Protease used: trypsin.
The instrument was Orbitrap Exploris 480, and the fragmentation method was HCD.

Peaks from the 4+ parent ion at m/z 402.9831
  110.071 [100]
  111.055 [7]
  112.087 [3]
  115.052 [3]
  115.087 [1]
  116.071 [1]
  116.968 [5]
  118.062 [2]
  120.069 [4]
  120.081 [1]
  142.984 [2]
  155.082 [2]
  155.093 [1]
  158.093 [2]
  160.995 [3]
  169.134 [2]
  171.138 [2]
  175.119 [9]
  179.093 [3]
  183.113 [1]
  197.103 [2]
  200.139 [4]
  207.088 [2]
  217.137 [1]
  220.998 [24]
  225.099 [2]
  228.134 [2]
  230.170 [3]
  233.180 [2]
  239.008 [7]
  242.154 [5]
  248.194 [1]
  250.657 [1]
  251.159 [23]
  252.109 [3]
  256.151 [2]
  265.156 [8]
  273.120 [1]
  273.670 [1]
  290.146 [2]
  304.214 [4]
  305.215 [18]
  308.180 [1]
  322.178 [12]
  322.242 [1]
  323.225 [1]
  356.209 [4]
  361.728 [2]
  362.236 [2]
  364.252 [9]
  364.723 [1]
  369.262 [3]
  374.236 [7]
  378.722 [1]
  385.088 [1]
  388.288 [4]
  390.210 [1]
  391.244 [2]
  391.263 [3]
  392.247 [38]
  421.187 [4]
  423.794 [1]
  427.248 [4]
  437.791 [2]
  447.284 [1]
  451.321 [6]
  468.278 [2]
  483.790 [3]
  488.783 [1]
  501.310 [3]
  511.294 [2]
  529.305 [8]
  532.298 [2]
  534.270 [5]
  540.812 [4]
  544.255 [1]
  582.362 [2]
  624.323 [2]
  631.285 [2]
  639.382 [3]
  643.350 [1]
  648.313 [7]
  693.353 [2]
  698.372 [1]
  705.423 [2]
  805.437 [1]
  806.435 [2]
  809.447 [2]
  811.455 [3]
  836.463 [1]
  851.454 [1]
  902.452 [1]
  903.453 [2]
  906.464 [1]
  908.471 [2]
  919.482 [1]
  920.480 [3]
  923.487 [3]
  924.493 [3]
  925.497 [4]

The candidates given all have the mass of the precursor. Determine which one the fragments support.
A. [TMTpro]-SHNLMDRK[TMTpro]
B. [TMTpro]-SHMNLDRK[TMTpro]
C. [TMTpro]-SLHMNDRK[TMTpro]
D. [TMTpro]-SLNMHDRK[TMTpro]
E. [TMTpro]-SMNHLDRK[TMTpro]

A fits best. Looking at matched b and y ions, we get 12 for A, 7 for B, 4 for C, 4 for D and 4 for E.

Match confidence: 99%
Peak identities:
mz,ion
110.071,immonium H
392.247,b1
305.215,intact tag
322.178,b3++
364.252,a1
265.156,b2++
529.305,b2
451.321,y1
427.248,y4++
200.139,internal NL-CO
304.214,y2++
540.812,y6++
483.790,y5++
501.310,a2
252.109,internal HN
112.087,immonium R-NH3
256.151,b2-H2O++
228.134,internal NL
532.298,y6-NH3++
361.728,y3++
511.294,b2-H2O
705.423,y3-NH3
378.722,b4++
643.350,b3
836.463,y4-NH3